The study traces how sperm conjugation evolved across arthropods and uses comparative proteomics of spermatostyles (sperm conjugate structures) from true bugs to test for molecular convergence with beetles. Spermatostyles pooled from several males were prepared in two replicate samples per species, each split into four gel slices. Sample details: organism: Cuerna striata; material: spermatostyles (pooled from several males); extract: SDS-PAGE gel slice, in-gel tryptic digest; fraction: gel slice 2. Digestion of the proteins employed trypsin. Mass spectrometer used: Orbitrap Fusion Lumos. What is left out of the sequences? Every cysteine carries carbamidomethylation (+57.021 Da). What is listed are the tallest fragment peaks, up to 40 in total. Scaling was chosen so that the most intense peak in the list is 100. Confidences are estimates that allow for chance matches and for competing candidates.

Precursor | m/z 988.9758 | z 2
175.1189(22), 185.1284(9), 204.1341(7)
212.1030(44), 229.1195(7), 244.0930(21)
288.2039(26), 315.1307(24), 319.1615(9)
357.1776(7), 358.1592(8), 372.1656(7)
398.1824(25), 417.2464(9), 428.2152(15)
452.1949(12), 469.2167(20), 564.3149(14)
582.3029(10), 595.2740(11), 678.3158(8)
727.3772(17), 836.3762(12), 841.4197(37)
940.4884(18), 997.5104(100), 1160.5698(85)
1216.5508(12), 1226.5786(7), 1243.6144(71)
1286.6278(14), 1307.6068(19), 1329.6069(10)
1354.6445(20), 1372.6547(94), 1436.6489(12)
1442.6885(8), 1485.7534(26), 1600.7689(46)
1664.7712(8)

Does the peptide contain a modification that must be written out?
Yes, the peptide is modified: oxidation on M7.

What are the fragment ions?
mz,ion
175.1189,y1
185.1284,b2
229.1195,internal-DL
244.0930,internal-QD
288.2039,y2
315.1307,internal-AQD
357.1776,internal-QDL
358.1592,internal-DLE
417.2464,y3
428.2152,b4
564.3149,y4
727.3772,y5
841.4197,y6
940.4884,y7
997.5104,y8
1160.5698,y9
1243.6144,y10-CH4SO
1307.6068,y10
1372.6547,y11-CH4SO
1436.6489,y11
1600.7689,y13-CH4SO
1664.7712,y13

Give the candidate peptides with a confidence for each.
IAQDLEM(+15.99)YGVNYFEIR
Match confidence: confident
Lower-ranked matches: none

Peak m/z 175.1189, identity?
Ion y1 is the peak at m/z 175.1189: the last residue (R), charge 1+.